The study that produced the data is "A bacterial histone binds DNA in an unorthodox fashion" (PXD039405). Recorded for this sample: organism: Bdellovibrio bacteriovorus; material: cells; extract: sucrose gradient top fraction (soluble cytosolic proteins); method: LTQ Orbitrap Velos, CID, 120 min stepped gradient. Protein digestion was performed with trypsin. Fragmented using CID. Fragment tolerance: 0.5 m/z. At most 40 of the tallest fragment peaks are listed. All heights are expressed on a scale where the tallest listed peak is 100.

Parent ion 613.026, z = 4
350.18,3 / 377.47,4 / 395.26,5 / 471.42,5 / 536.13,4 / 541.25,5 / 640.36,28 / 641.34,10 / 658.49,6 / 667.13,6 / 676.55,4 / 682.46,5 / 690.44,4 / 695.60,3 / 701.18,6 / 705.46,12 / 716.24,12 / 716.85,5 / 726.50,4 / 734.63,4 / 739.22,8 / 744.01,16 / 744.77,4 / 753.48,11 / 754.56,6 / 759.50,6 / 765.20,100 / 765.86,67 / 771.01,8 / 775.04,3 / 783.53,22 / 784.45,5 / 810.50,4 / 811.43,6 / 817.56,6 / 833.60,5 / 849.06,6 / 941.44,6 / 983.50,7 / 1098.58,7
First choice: GVM[Oxidation]M[Oxidation]VEHGDEVYEGMIVGEHAK
Estimated confidence: confident, 98%
Could also be: none in contention
Chemical formula: C103H161N27O36S3 | Monoisotopic mass: 2448.0760 Da | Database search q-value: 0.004 | Species: Bdellovibrio bacteriovorus | Precursor neutral mass: 2448.075 Da | Order not shown by the fragments: G1-V2, M4-H7, G8-Y12, E19-K22
Fragment matches: 471.42 (y9 2+) | 541.25 (y5) | 640.36 (y6) | 641.34 (y6 iso1) | 690.44 (b12 2+) | 716.24 (y19 3+) | 753.48 (y7) | 754.56 (y7 iso1) | 765.20 (y20 3+) | 783.53 (b14 2+) | 817.56 (y15 2+) | 849.06 (b15 2+) | 983.50 (b18 2+)